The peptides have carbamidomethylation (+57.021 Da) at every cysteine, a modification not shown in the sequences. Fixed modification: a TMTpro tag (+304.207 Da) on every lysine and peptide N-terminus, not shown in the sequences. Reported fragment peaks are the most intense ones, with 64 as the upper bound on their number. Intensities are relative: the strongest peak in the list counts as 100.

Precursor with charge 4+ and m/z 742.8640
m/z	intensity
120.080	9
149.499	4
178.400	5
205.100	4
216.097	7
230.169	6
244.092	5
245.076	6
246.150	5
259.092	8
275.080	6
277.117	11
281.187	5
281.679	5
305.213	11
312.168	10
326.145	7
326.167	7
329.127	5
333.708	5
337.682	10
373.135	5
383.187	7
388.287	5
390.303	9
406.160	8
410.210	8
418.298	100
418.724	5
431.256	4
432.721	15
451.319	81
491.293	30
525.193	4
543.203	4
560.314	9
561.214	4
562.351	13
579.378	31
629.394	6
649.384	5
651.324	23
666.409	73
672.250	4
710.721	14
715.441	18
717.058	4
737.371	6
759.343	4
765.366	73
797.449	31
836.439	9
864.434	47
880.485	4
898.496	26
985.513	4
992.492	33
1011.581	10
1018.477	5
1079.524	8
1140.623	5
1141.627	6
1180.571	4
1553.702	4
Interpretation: WCNVQSTQDEFEELTMSQK (confidence 99%)
Calculated mass: 2967.4240 Da; Mass error: +1.0 ppm; Matched intensity: 66%; Bond coverage: 14 of 18; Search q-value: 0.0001; Protein match: Deoxycytidine kinase (DCK, P27707); Location: 58-76; Protein's organism: Homo sapiens; Neutral mass: 2967.427 Da; Residues the ladder does not order: Q8-E12
Assigned peaks: 120.080 is immonium F, 216.097 is internal QS, 244.092 is internal QD, 245.076 is internal DE, 259.092 is internal EE, 275.080 is internal CN, 277.117 is internal EF, 281.679 is y2-NH3++, 305.213 is cleaved tag, 333.708 is y3++, 373.135 is internal QDE, 406.160 is internal EFE, 451.319 is y1, 491.293 is b1, 562.351 is y2-NH3, 579.378 is y2, 649.384 is y3-NH3, 651.324 is b2, 666.409 is y3, 737.371 is a3, 765.366 is b3, 797.449 is y4, 836.439 is a4, 864.434 is b4, 880.485 is y5-H2O, 898.496 is y5, 992.492 is b5, 1011.581 is y6, 1079.524 is b6, 1140.623 is y7, 1141.627 is y7 isotope, 1180.571 is b7

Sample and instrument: Sample organism: Homo sapiens. Recorded for this sample: extract: phosphopeptide enrichment (Fe-NTA). Protease used: trypsin. Tandem mass spectra were obtained on Orbitrap Fusion Lumos by means of HCD fragmentation.